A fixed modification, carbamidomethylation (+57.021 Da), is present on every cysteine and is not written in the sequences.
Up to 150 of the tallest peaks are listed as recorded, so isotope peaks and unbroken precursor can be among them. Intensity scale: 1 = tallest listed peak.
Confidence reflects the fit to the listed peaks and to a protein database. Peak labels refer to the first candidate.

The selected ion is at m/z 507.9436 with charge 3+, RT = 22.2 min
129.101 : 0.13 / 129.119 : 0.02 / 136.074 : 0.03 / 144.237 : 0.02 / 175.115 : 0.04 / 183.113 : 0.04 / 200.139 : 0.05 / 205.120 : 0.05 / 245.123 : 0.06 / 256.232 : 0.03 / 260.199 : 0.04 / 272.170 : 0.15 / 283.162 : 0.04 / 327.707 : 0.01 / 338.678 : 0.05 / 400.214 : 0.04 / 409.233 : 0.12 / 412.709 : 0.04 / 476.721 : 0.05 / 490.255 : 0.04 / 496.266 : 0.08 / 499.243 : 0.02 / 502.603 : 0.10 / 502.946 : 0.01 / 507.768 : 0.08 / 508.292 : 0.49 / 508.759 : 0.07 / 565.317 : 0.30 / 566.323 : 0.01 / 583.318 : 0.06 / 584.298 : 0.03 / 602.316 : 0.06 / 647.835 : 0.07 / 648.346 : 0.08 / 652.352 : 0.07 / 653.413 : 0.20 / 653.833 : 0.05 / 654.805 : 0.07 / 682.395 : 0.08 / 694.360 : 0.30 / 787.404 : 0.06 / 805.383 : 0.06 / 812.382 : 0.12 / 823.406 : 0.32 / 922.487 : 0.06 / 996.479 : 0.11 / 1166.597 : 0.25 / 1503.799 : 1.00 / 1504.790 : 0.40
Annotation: y2 (272.170); y3 (409.233); y3++ (205.120); y5 (565.317); y5++ (283.162); y6 (694.360); y7 (823.406); y8 (922.487); y10 (1166.597); y6-H2O++ (338.678); y7-H2O (805.383); b5-NH3 (583.318); b6-NH3 (682.395); b9-NH3++ (499.243); a2 (200.139); y5 M+1 (566.323)
Candidate peptides: {"QVKPFVEEGVHPR": 0.99}
Modifications: none; Chemical formula: C69H108N20O19; Calculated mass: 1520.8100 Da; Mass error: -0.7 ppm; Share of listed intensity explained: 34%; Source protein: T-complex protein 1 subunit eta (CCT7, Q9VHL2); Organism: Drosophila melanogaster; Neutral mass: 1520.809 Da; Residues whose order the peaks leave open: Q1-K3, P4-F5, G9-V10, P12-R13

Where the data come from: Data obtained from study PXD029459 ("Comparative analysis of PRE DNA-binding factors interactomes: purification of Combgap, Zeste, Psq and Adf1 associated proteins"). The sample was prepared from Drosophila melanogaster. Affinity purification coupled to mass spectrometry was used to identify proteins associated with four Polycomb Response Element DNA-binding factors (Combgap, Psq, Zeste and Adf1) in Drosophila. Nuclear extracts from S2 cells were immunoprecipitated with polyclonal antibodies against each factor or with non-immune rabbit IgG as a control, each in triplicate. Recorded for this sample: strain: S2 cells; material: nuclear extract; extract: immunoprecipitation eluate. Proteins were proteolysed with trypsin. Analysis was carried out on Orbitrap Fusion Lumos.